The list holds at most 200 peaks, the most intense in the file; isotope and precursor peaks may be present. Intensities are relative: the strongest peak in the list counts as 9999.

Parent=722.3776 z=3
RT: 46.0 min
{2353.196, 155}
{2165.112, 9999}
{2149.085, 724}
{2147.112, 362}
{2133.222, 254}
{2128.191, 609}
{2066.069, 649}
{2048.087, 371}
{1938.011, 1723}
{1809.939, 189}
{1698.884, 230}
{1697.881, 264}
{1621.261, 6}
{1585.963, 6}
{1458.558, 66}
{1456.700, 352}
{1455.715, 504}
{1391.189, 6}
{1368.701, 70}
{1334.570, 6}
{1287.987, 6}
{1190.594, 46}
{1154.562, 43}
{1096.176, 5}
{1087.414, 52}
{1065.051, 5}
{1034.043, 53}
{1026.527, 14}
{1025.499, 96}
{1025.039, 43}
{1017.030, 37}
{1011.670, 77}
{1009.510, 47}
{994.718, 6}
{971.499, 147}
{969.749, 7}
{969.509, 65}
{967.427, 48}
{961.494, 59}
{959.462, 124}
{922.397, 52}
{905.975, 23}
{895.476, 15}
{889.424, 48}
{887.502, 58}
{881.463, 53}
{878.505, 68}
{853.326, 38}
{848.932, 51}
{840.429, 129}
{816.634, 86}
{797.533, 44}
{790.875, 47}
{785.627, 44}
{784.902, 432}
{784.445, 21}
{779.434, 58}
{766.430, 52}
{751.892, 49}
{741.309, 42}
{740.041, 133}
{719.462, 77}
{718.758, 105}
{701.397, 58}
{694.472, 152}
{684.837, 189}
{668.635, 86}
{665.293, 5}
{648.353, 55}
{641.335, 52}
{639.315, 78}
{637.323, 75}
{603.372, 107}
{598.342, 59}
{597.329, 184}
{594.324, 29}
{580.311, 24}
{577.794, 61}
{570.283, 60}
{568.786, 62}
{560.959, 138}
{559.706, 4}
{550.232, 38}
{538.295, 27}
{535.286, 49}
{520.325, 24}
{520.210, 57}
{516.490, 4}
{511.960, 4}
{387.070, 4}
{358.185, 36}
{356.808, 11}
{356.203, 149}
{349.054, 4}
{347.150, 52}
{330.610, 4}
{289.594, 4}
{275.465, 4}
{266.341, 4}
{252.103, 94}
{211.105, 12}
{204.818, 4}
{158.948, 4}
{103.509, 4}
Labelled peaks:
y5	603.372
y9	1026.527
y10 2+ +Q	577.794
y12 +VD	1368.701
y12 2+	684.837
y13 +S	1455.715
y14 2+ +I	784.902
y15 2+ +Q	848.932
y16 +L	1809.939
y17 +Q	1938.011
y17 2+	969.509
y18 +Q	2066.069
b5	597.329
y9-NH3	1009.510
y10-H2O 2+	568.786
y15-NH3 2+	840.429
y18-H2O	2048.087
b2-NH3	211.105
b5-NH3	580.311
b7-H2O	779.434
b8-H2O	878.505
prec	2165.112
Best hit: VQQLQISVDQHGDNLKNTK, probability 0.90
Modifications: none
Precursor error: -5.8 ppm
Share of listed intensity explained: 70%
Protein match: Keratin, type II cytoskeletal 4 (KRT4, P19013)
Position in protein: 334-352
Organism: Homo sapiens
Precursor neutral mass: 2164.111 Da
Residues whose order the peaks leave open: V8-D9, H11-N14, L15-K19

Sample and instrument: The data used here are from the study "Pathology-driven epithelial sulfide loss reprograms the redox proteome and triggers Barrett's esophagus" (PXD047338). Taxon: Homo sapiens. The proteins were cleaved with trypsin. MS/MS acquired on timsTOF Pro 2.